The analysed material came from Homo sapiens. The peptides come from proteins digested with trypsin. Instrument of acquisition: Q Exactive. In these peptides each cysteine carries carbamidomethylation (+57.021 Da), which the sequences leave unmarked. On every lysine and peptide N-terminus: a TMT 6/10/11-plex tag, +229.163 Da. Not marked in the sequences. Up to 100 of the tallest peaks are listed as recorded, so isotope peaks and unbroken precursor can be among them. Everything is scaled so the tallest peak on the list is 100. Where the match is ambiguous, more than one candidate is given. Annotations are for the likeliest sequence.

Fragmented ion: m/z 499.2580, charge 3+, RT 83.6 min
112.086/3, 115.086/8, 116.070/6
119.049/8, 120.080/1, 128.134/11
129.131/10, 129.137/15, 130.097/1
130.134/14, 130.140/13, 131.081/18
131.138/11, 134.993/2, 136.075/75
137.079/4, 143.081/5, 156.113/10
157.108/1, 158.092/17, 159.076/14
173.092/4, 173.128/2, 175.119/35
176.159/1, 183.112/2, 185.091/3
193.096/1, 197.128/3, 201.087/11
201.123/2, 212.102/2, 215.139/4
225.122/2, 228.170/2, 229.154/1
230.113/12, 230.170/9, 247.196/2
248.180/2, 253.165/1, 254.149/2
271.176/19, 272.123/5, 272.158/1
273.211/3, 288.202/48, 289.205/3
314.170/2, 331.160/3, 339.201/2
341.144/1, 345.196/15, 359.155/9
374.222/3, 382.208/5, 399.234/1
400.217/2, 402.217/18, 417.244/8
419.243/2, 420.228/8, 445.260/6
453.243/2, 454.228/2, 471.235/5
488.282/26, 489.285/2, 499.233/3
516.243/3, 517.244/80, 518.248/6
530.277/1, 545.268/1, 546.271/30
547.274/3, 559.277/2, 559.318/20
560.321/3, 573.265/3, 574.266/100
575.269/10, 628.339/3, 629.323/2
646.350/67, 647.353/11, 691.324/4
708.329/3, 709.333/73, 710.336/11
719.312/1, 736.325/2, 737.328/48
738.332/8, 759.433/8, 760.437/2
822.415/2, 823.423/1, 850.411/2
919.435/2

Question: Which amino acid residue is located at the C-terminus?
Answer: Residue: arginine (R).

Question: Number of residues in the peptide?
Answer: Residues: 12.

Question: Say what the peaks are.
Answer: 112.086 is Imm-R-NH3; 115.086 is internal-AA-CO; 128.134 is reporter; 129.131 is reporter; 129.137 is reporter; 130.134 is reporter; 130.140 is reporter; 131.081 is internal-SA-CO; 131.138 is reporter; 136.075 is Imm-Y; 137.079 is Imm-Y iso1; 143.081 is internal-AA; 157.108 is y1-H2O; 158.092 is y1-NH3; 159.076 is internal-SA; 173.092 is internal-AE-CO; 173.128 is internal-IS-CO; 175.119 is y1; 183.112 is internal-IS-H2O; 201.087 is internal-AE; 201.123 is internal-IS; 212.102 is internal-SAA-H2O; 230.113 is internal-SAA; 230.170 is intact tag; 254.149 is internal-ISA-H2O; 271.176 is y2-NH3; 272.123 is internal-AAE; 272.158 is internal-ISA; 288.202 is y2; 289.205 is y2 iso1; 314.170 is internal-AEL; 345.196 is b1; 359.155 is internal-SAAE; 374.222 is a2; 399.234 is y3-H2O; 400.217 is y3-NH3; 402.217 is b2; 417.244 is y3; 453.243 is y8-NH3 2+; 488.282 is y4; 489.285 is y4 iso1; 517.244 is b3; 518.248 is b3 iso1; 546.271 is a4; 547.274 is a4 iso1; 559.318 is y5; 560.321 is y5 iso1; 574.266 is b4; 575.269 is b4 iso1; 628.339 is y6-H2O; 629.323 is y6-NH3; 646.350 is y6; 647.353 is y6 iso1; 709.333 is a5; 710.336 is a5 iso1; 719.312 is b5-H2O; 737.328 is b5; 738.332 is b5 iso1; 759.433 is y7; 760.437 is y7 iso1; 822.415 is a6; 823.423 is a6 iso1; 850.411 is b6; 919.435 is b7-H2O

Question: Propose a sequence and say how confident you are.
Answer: DGN[+0.9840]GYISAAELR
Match confidence: near certain, 99%

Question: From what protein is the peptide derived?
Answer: Calmodulin-1 (CALM1, P0DP23), residues 96 to 107.

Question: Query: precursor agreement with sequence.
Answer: The calculated m/z is 499.2579, so the error is +0.3 ppm.

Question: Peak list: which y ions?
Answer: y1, y2, y3, y4, y5, y6 and y7.